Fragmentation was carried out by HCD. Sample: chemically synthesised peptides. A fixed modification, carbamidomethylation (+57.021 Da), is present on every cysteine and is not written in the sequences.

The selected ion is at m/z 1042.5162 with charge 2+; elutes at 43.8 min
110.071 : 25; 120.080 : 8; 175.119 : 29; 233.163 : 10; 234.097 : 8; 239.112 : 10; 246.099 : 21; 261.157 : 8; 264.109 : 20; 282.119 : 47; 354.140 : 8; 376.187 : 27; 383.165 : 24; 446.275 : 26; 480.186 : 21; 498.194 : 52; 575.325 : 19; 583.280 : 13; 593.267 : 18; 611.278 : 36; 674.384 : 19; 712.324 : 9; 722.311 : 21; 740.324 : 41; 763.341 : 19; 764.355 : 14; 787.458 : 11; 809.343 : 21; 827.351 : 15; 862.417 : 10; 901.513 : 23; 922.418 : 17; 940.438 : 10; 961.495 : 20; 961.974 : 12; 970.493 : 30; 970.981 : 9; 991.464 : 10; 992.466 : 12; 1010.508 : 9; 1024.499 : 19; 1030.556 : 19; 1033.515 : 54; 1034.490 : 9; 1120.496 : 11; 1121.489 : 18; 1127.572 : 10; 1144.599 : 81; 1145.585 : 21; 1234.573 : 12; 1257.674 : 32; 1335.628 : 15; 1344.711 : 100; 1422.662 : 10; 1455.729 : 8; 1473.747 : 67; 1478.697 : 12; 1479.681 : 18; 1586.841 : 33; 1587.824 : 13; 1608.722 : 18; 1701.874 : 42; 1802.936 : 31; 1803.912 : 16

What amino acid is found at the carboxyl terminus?
The residue is arginine (R).

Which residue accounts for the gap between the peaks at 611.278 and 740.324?
Peak-to-peak difference 129.046; matches glutamate (E), residue mass 129.043.

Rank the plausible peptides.
GSHTDLESINENLVESALR
Certainty: 99%

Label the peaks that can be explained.
110.071 -> imm H, 175.119 -> y1, 264.109 -> b3-H2O, 282.119 -> b3, 354.140 -> int(HTD), 383.165 -> b4, 446.275 -> y4, 480.186 -> b5-H2O, 498.194 -> b5, 583.280 -> a6, 593.267 -> b6-H2O, 611.278 -> b6, 674.384 -> y6, 712.324 -> a7, 722.311 -> b7-H2O, 740.324 -> b7, 787.458 -> y7, 809.343 -> b8-H2O, 827.351 -> b8, 901.513 -> y8, 922.418 -> b9-H2O, 940.438 -> b9, 961.495 -> y17-H2O²⁺, 961.974 -> y17-NH3²⁺, 970.493 -> y17²⁺, 1030.556 -> y9, 1033.515 -> prec-H2O²⁺, 1127.572 -> y10-NH3, 1144.599 -> y10, 1257.674 -> y11, 1344.711 -> y12, 1455.729 -> y13-H2O, 1473.747 -> y13, 1586.841 -> y14, 1701.874 -> y15, 1802.936 -> y16

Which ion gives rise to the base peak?
That peak, m/z 1344.711, is y12: the last 12 residues (SINENLVESALR), charge 1+.